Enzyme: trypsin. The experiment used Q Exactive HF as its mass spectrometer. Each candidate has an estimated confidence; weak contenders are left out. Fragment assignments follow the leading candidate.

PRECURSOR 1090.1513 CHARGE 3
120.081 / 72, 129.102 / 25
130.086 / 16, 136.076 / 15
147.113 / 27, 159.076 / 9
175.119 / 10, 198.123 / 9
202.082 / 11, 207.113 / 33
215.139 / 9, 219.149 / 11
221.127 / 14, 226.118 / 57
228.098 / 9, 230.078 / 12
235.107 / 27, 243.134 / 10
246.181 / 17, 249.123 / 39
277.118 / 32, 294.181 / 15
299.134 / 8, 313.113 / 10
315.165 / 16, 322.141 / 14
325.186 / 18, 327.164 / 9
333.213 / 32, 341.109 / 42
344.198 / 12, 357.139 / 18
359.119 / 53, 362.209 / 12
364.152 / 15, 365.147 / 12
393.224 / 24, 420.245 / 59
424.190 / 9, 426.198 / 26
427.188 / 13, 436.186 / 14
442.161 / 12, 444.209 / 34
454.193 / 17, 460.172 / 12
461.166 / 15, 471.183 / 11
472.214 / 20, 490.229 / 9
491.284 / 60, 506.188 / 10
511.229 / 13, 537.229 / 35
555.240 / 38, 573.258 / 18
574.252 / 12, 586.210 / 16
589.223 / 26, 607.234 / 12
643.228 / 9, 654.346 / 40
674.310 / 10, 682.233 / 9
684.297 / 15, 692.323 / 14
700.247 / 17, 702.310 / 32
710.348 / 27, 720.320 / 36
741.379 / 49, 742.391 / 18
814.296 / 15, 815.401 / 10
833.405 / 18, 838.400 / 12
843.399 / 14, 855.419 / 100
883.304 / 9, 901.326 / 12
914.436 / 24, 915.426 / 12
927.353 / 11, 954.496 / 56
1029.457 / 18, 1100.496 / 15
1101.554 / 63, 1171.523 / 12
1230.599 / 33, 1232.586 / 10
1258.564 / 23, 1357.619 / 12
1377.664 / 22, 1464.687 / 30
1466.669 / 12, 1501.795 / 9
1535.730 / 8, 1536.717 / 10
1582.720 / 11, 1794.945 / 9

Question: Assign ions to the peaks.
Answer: 120.081 [immonium F]; 129.102 [y(1)-H2O]; 130.086 [y(1)-NH3]; 136.076 [immonium Y]; 147.113 [y(1)]; 159.076 [a(2)]; 202.082 [int NS]; 207.113 [int SF-CO]; 215.139 [int IT]; 221.127 [int TF-CO]; 230.078 [int GGD]; 235.107 [int SF]; 246.181 [y(2)]; 249.123 [int TF]; 277.118 [int FE]; 299.134 [int GGPS]; 322.141 [int SYA]; 325.186 [int IGGP]; 333.213 [y(3)]; 341.109 [b(4)-H2O]; 344.198 [int ITF-H2O]; 357.139 [int PSGD]; 359.119 [b(4)]; 362.209 [int ITF]; 364.152 [int SFE]; 365.147 [int NSY]; 420.245 [y(4)]; 424.190 [int FEF]; 436.186 [int NSYA]; 454.193 [b(5)-H2O]; 490.229 [int EFVN]; 491.284 [y(5)]; 555.240 [b(6)-H2O]; 573.258 [b(6)]; 654.346 [y(6)]; 692.323 [a(7)]; 702.310 [b(7)-H2O]; 720.320 [b(7)]; 741.379 [y(7)]; 815.401 [b(8)-H2O]; 833.405 [b(8)]; 838.400 [y(8)-NH3]; 855.419 [y(8)]; 954.496 [y(9)]; 1101.554 [y(10)]; 1230.599 [y(11)]; 1377.664 [y(12)]; 1464.687 [y(13)]; 1535.730 [y(14)]

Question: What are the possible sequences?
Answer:
* EGGDITFIGGPSGDDGGNSASFEFVNSYASSVK (prob. 99%)

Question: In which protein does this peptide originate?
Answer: Cell surface glycoprotein 1 (ALT_5444, A0AAN4TBB7, Aspergillus lentulus), residues 414 to 446; number of other genes with the same peptide: 2.

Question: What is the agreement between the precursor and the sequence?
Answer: The deviation from the calculated m/z of 1090.1566 is -4.9 ppm.

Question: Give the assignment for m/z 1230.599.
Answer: The ion y(11) accounts for m/z 1230.599: the last 11 residues (EFVNSYASSVK), charge 1+.

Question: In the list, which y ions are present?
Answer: y1, y2, y3, y4, y5, y6, y7, y8, y9, y10, y11, y12, y13 and y14.